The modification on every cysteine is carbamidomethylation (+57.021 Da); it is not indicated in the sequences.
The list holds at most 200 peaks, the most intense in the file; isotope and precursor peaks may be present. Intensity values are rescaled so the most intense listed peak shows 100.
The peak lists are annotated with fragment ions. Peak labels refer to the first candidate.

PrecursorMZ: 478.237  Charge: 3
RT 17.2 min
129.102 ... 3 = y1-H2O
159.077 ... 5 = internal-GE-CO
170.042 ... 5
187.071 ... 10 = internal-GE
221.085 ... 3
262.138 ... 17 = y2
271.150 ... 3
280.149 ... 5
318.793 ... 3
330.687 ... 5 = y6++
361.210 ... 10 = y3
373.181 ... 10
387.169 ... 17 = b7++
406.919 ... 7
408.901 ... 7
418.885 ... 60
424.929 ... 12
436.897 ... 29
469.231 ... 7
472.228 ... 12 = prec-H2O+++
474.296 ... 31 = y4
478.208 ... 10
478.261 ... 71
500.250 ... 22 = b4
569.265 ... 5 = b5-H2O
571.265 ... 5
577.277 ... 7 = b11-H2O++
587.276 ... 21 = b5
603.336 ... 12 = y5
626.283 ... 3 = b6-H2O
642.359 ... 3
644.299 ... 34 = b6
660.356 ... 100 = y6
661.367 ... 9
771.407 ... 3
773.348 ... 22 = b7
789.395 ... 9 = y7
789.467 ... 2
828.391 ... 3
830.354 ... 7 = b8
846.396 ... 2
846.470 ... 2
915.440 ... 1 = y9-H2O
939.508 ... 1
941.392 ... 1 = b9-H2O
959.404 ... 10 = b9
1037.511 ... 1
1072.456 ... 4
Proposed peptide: VRDESGEGELVDK
Confidence: 99%
Modified residues: none | Formula: C58H97N17O25 | Matched intensity: 58% | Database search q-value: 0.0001 | Measured neutral mass: 1431.689 Da

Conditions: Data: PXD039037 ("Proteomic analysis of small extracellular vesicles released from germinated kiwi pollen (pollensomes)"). Sample from Actinidia chinensis. Extracellular vesicles (pollensomes) were isolated from the medium of kiwi pollen germinated in vitro and profiled by proteomics. The aim was to characterise the vesicle proteome and its markers such as ALIX homolog. The sample: material: extracellular vesicles from pollen; treatment: germinated pollen; medium: germination medium (10% sucrose, boric acid, calcium nitrate). The digest was prepared with trypsin. Acquisition was done on TripleTOF 6600.